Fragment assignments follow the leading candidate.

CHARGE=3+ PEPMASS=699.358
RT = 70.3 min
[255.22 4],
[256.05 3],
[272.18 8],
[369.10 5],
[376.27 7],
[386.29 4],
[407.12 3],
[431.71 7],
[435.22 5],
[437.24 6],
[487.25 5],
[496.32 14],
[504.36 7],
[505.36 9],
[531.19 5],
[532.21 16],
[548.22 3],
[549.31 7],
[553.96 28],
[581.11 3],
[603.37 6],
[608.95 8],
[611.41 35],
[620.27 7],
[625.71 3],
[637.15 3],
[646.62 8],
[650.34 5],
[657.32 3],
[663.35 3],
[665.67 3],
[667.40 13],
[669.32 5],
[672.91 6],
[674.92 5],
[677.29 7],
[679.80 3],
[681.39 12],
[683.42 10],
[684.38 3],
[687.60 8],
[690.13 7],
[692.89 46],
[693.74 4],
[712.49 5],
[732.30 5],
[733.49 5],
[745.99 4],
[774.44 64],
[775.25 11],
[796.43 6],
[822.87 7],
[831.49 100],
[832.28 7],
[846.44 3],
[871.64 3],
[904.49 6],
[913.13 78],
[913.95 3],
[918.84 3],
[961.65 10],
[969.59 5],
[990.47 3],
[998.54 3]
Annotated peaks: y1 376.27, y2 505.36, y6^2 611.41, y7^2 692.89, y8^2 774.44, y9^2 831.49, y10^2 913.13, y11^2 969.59, b3 272.18, b4 435.22, b5 549.31, b6 712.49, b8 990.47, b11^2 796.43, b5-17 532.21
Best match: TGLYNYYDDEK[TMT6plex]EK[TMT6plex]
Est. probability: 99%
Close rivals: none close
Calculated mass: 2095.0515 Da
Backbone bonds with an ion: 9 of 12
Source protein: Serpin H1 (SERPINH1, P50454)

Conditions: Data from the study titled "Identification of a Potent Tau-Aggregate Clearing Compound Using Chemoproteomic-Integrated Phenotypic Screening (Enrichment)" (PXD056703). Species of origin: Homo sapiens. Recorded for this sample: strain: SH-SY5Y; material: cell lysate; extract: streptavidin enrichment of probe-labelled proteins. Proteins were digested with trypsin. The measurements used Orbitrap Fusion Lumos as the mass spectrometer and CID for fragmentation. Fragments were measured at unit resolution, so match them within 0.5 m/z.